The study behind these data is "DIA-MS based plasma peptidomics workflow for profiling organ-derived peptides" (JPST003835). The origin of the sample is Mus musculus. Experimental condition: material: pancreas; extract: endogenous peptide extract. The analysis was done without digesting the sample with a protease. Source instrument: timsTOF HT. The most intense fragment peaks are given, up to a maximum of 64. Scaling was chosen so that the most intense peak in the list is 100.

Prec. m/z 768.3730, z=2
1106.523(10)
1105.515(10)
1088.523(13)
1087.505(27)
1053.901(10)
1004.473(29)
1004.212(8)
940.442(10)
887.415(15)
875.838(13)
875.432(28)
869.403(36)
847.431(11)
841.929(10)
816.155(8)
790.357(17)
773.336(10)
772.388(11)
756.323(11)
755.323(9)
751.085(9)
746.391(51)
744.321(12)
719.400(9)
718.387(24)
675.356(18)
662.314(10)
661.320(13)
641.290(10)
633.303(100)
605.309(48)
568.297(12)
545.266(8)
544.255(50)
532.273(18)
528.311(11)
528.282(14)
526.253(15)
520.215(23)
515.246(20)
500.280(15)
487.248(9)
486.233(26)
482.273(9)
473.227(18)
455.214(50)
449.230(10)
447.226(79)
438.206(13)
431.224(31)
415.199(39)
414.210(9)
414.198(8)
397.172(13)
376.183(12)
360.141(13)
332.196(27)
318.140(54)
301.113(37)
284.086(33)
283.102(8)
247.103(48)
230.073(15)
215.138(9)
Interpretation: AFIDWIEETIANN
Estimated confidence: near certain
Alternative assignments: none
Modifications: none
Calculated monoisotopic mass: 1534.7304 Da
Precursor error: +0.7 ppm
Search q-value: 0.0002
Neutral mass: 1534.731 Da
Residues the ladder does not order: A1-I3
Marked peaks:
1106.523(10) [b9 13C]
1105.515(10) [b9]
1088.523(13) [?]
1087.505(27) [b9-H2O]
1053.901(10) [?]
1004.473(29) [b8]
1004.212(8) [?]
940.442(10) [?]
887.415(15) [?]
875.838(13) [?]
875.432(28) [b7]
869.403(36) [?]
847.431(11) [a7]
841.929(10) [?]
816.155(8) [?]
790.357(17) [y7]
773.336(10) [y7-NH3]
772.388(11) [?]
756.323(11) [?]
755.323(9) [?]
751.085(9) [?]
746.391(51) [b6]
744.321(12) [?]
719.400(9) [?]
718.387(24) [?]
675.356(18) [?]
662.314(10) [?]
661.320(13) [y6]
641.290(10) [?]
633.303(100) [b5]
605.309(48) [a5]
568.297(12) [?]
545.266(8) [?]
544.255(50) [?]
532.273(18) [y5]
528.311(11) [?]
528.282(14) [int. IDWI]
526.253(15) [?]
520.215(23) [?]
515.246(20) [y5-NH3]
500.280(15) [?]
487.248(9) [?]
486.233(26) [?]
482.273(9) [?]
473.227(18) [int. IEET]
455.214(50) [?]
449.230(10) [?]
447.226(79) [b4]
438.206(13) [?]
431.224(31) [y4]
415.199(39) [int. IDW]
414.210(9) [?]
414.198(8) [y4-NH3]
397.172(13) [?]
376.183(12) [?]
360.141(13) [int. EET]
332.196(27) [b3]
318.140(54) [y3]
301.113(37) [y3-NH3]
284.086(33) [?]
283.102(8) [?]
247.103(48) [y2]
230.073(15) [y2-NH3]
215.138(9) [int. TI]